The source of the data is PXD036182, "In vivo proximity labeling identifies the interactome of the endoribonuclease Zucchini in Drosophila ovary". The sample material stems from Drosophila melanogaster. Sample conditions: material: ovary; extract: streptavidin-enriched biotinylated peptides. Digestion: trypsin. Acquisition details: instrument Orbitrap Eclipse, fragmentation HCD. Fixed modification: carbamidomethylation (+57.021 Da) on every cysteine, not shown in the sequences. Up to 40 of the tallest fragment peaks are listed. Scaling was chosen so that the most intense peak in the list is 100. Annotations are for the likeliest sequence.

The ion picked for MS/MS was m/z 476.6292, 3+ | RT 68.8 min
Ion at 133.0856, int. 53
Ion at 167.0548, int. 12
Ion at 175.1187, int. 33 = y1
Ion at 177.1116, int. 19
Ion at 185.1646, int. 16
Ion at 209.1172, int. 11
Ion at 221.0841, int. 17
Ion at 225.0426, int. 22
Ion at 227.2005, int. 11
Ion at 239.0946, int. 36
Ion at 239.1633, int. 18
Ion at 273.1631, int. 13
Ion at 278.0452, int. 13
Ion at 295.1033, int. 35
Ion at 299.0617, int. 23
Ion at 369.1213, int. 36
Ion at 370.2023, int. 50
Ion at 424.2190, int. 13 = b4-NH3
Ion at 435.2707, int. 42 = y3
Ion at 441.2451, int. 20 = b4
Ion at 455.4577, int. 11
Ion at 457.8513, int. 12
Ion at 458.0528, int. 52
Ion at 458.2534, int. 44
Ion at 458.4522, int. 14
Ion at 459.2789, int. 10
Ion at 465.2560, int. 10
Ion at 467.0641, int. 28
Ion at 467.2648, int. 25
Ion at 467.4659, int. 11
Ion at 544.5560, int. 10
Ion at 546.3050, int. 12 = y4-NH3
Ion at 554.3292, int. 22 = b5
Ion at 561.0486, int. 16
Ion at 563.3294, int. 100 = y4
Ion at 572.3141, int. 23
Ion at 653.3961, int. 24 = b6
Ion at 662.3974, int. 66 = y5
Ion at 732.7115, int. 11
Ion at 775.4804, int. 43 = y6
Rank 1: LQQALVLVQFLR, probability 99%
Modified residues: none | Formula: C67H114N18O16 | Calculated mass: 1426.8660 Da | Error: -0.2 ppm | Source protein: Spectrin alpha chain (alpha-Spec, P13395) | Position in protein: 148-159 | Species: Drosophila melanogaster | Measured neutral mass: 1426.866 Da | Residues whose order the peaks leave open: L1-A4, F10-L11